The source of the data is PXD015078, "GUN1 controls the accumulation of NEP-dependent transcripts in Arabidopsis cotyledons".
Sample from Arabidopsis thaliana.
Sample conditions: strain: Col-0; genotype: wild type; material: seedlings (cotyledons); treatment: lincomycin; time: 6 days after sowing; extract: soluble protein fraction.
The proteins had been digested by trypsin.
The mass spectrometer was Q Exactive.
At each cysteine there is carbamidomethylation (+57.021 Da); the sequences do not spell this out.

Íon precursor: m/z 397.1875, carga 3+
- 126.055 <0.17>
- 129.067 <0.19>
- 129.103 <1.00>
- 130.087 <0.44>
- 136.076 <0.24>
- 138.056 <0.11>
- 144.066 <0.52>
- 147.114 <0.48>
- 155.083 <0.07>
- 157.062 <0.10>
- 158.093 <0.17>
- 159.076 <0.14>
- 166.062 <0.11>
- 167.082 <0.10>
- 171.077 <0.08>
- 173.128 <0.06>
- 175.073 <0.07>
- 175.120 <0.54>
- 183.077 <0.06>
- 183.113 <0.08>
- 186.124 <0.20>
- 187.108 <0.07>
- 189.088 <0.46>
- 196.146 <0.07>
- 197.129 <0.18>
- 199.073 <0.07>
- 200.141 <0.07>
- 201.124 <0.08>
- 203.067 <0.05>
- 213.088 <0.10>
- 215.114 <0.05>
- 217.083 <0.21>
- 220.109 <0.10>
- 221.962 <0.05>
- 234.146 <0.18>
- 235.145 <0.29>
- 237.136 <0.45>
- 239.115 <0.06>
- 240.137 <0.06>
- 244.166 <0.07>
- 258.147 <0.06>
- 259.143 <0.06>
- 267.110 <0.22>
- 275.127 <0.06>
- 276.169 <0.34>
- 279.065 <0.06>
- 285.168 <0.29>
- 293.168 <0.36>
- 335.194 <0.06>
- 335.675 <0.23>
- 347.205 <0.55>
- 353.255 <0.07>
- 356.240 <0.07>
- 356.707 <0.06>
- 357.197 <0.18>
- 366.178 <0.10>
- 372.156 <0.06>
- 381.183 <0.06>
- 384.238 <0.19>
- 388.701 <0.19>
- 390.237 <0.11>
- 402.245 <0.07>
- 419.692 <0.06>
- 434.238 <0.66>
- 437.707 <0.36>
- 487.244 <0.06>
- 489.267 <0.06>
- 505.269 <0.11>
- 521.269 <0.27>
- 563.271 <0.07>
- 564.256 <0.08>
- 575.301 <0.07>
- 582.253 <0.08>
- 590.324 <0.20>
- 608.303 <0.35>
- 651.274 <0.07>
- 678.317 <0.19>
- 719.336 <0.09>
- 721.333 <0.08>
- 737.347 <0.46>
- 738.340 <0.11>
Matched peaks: 175.120 -> y(1), 276.169 -> y(2), 347.205 -> y(3), 434.238 -> y(4), 521.269 -> y(5), 608.303 -> y(6), 737.347 -> y(7), 437.707 -> y(8)++, 487.244 -> y(9)++, 217.083 -> b(2), 582.253 -> b(5), 158.093 -> y(1)-NH3, 259.143 -> y(2)-NH3, 719.336 -> y(7)-H2O, 199.073 -> b(2)-H2O, 651.274 -> b(6)-H2O, 189.088 -> a(2), 366.178 -> int. VHE
Proposed sequence: DTVHESSSATR
Confidence: 0.99
Other contenders: none
PTMs: none
Monoisotopic mass: 1188.5371 Da
Precursor error: +3.0 ppm
Bond coverage: 9 of 10
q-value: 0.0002
Observed mass: 1188.541 Da